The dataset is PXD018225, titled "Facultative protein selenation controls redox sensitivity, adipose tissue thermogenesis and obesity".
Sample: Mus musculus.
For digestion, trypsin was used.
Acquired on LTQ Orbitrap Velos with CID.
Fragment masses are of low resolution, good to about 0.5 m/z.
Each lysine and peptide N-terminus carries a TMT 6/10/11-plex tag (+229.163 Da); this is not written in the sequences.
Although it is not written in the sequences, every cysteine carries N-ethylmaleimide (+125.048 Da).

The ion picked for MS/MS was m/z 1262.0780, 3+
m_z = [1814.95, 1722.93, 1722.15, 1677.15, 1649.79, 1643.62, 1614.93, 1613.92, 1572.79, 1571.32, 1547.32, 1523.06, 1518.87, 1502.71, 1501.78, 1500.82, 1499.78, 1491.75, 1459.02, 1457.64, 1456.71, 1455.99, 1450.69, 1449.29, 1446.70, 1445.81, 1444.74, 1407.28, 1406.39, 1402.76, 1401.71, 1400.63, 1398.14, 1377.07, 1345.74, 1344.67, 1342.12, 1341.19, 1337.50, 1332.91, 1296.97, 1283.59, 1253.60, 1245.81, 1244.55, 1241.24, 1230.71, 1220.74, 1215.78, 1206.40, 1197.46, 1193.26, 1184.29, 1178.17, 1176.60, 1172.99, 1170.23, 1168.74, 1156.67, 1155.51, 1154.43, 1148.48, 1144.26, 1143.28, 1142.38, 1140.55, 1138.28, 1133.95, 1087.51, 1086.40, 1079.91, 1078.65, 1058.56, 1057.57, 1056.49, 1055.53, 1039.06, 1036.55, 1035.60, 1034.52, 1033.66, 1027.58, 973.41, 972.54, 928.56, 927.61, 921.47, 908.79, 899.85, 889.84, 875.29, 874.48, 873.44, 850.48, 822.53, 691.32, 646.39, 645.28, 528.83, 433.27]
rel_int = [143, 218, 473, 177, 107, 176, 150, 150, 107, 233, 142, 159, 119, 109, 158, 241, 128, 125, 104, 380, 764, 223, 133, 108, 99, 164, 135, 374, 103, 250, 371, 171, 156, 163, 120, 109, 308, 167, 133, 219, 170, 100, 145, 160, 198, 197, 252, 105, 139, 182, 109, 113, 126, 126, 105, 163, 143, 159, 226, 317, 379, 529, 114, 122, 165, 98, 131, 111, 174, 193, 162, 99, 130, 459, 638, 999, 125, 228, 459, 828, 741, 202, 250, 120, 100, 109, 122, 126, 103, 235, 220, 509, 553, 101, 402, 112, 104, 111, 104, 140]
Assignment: LPPN(deam)VVAIPDVVQAATGADILVFVVPHQFIGK (0.55) / LPPNVVAIPDVVQAATGADILVFVVPHQFIGK isolated at M+1 (0.10) / LPPNVVAIPDVVQAATGADILVFVVPHQ(deam)FIGK (0.10) / none of these (0.25)
Identified fragments (best match): {"y7": 1055.53, "b8": 1034.52, "y7 isotope": 1056.49, "b14(2+) or a6": 822.53, "y8": 1154.43, "y8 isotope": 1155.51, "y10": 1400.63, "y9": 1253.60, "y2": 433.27, "b12": 1444.74, "y11": 1499.78, "b16(2+)": 908.79, "b7": 921.47, "b18(2+)": 972.54, "b11": 1345.74, "b13": 1572.79, "b6": 850.48}